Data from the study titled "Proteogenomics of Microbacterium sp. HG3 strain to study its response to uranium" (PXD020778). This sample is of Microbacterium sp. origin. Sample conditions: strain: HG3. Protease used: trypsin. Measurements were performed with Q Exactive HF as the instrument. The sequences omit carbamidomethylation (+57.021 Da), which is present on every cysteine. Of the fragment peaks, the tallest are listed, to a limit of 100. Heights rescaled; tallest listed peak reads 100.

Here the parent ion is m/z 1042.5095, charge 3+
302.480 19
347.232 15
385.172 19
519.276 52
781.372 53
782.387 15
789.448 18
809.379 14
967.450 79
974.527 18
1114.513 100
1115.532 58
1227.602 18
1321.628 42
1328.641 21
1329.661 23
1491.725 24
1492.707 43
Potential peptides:
#1 EAPGTESLSHPGSTGIIYTLFWFDGDTVK (confidence 90%)
Precursor mass error: +1.2 ppm
Explained intensity: 60%
Cleavages seen: 8 of 28
Measured neutral mass: 3124.507 Da
Residues whose order the peaks leave open: E1-I17, F23-D24, G25-D26, T27-K29
Peak assignments: y3 at 347.232 | int PGTE at 385.172 | y5 at 519.276 | y7 at 781.372 | y8 at 967.450 | y9 at 1114.513 | y10 at 1227.602 | y11 at 1328.641 | y12 at 1491.725